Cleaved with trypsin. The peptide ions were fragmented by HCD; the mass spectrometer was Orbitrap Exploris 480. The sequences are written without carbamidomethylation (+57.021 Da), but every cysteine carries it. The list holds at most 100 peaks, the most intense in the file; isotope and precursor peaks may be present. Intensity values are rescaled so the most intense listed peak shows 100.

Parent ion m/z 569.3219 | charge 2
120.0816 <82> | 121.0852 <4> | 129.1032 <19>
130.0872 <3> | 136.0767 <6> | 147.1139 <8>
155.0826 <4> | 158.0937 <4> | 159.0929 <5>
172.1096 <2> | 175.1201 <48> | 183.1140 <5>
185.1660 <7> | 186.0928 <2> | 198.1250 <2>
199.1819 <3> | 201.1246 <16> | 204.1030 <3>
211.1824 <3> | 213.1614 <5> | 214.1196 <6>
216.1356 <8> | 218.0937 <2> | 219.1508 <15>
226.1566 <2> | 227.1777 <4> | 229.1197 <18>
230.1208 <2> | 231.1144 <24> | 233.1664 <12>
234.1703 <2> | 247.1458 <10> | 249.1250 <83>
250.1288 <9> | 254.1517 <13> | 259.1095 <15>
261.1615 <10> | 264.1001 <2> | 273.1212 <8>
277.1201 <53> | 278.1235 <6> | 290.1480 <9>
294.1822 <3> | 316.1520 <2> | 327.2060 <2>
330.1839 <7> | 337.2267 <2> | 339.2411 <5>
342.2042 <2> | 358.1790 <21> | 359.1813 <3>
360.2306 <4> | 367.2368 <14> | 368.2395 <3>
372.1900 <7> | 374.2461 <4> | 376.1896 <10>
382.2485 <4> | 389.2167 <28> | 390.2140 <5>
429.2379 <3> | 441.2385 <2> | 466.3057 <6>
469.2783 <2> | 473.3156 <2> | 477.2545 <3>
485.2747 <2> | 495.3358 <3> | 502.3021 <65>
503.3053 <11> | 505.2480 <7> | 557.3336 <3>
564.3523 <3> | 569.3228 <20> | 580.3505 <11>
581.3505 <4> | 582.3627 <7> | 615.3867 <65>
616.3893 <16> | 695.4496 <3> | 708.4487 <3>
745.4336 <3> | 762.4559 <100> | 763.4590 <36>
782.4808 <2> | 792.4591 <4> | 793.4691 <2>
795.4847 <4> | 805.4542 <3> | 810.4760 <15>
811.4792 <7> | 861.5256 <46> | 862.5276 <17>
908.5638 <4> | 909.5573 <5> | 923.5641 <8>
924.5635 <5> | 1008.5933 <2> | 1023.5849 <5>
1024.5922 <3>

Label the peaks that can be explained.
  120.0816 immonium F
  121.0852 immonium F 13C
  158.0937 y1-NH3
  175.1201 y1
  185.1660 internal IV-CO
  199.1819 internal LI-CO
  213.1614 internal IV
  219.1508 internal FV-CO
  227.1777 internal LI
  233.1664 internal FL-CO
  234.1703 internal FL-CO 13C
  247.1458 internal FV
  249.1250 a2
  250.1288 a2 13C
  259.1095 b2-H2O
  261.1615 internal FL
  273.1212 y2-NH3
  277.1201 b2
  278.1235 b2 13C
  290.1480 y2
  358.1790 b3-H2O
  359.1813 b3-H2O 13C
  360.2306 internal VFL
  372.1900 y3-NH3
  374.2461 internal FLI
  376.1896 b3
  389.2167 y3
  473.3156 internal VFLI
  485.2747 y4-NH3
  502.3021 y4
  503.3053 y4 13C
  505.2480 b4-H2O
  569.3228 prec++
  615.3867 y5
  616.3893 y5 13C
  745.4336 y6-NH3
  762.4559 y6
  763.4590 y6 13C
  861.5256 y7
  862.5276 y7 13C
  1008.5933 y8

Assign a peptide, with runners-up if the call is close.
#1 EFVFLIVDR	near certain, 99%

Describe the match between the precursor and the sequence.
With a calculated m/z of 569.3188, the error comes to +5.5 ppm.

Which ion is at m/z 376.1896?
m/z 376.1896 represents b3, namely the first 3 residues (EFV), charge 1+.

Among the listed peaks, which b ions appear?
b2 and b3.

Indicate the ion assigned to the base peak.
For m/z 762.4559, the assignment is y6: the last 6 residues (FLIVDR), charge 1+.